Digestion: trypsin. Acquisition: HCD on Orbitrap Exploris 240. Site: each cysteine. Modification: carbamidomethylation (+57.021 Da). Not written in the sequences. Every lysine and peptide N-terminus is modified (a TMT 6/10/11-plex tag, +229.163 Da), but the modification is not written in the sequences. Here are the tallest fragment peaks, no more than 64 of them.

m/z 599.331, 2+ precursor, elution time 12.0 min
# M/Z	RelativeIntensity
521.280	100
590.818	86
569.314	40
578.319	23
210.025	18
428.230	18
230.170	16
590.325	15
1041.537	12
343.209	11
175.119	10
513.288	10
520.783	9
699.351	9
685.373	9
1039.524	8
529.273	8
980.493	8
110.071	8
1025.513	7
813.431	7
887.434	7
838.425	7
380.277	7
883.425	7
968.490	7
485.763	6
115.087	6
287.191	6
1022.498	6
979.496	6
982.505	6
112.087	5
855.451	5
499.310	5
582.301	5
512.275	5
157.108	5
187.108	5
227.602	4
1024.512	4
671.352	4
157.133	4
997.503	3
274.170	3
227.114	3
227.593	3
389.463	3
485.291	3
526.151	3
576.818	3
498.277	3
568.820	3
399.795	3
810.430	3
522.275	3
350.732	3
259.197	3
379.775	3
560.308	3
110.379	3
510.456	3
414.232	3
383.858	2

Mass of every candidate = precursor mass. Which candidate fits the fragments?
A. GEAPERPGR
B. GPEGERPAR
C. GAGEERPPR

B. Series b and y, matched ions: 4 for A, 10 for B and 3 for C.

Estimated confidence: 0.98
Assignments:
R-NH3 immonium: 112.087
y1-H2O: 157.108
y1: 175.119
whole tag: 230.170
a1: 259.197
b1: 287.191
y3: 343.209
b6(2+): 428.230
a3: 485.291
y4: 499.310
b8(2+): 512.275
b3: 513.288
p-H2O(2+): 590.325
p-NH3(2+): 590.818
a5: 671.352
y6: 685.373
b5: 699.351
b6-NH3: 838.425
b6: 855.451